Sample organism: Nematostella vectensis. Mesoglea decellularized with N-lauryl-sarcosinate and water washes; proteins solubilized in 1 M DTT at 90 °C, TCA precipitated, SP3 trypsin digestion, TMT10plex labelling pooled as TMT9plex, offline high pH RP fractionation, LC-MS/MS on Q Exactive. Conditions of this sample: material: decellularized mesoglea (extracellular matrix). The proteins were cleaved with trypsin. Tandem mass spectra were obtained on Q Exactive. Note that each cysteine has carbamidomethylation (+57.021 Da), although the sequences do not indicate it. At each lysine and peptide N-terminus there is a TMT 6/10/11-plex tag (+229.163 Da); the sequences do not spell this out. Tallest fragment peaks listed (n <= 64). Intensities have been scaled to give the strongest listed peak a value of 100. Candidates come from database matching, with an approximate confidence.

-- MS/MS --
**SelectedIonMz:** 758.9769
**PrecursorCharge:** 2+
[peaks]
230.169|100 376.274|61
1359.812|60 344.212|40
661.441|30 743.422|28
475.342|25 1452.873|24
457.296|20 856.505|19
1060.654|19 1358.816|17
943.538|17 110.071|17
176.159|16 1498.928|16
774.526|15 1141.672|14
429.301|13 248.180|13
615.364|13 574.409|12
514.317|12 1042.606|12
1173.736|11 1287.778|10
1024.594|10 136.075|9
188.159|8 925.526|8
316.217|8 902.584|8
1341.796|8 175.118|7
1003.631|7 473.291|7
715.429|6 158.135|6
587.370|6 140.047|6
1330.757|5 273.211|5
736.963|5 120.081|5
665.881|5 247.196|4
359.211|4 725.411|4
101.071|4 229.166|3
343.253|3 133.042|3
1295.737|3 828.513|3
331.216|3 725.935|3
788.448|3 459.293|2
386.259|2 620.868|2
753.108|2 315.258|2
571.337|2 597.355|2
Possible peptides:
- NLGTQISVVK, 99%
Modified residues: only the fixed ones; Chemical formula: C62[13C]8H123N15[15N]2O19; Monoisotopic mass: 1515.9390 Da; Precursor neutral mass: 1515.939 Da
Annotated peaks: 101.071 (imm(Q)), 230.169 (tag ion), 316.217 (a1), 344.212 (b1), 376.274 (y1), 429.301 (a2), 457.296 (b2), 475.342 (y2), 514.317 (b3), 574.409 (y3), 587.370 (y9++), 597.355 (b4-H2O), 615.364 (b4), 661.441 (y4), 715.429 (a5), 725.411 (b5-H2O), 743.422 (b5), 774.526 (y5), 828.513 (a6), 856.505 (b6), 902.584 (y6), 925.526 (b7-H2O), 943.538 (b7), 1003.631 (y7), 1024.594 (b8-H2O), 1042.606 (b8), 1060.654 (y8), 1141.672 (b9), 1173.736 (y9)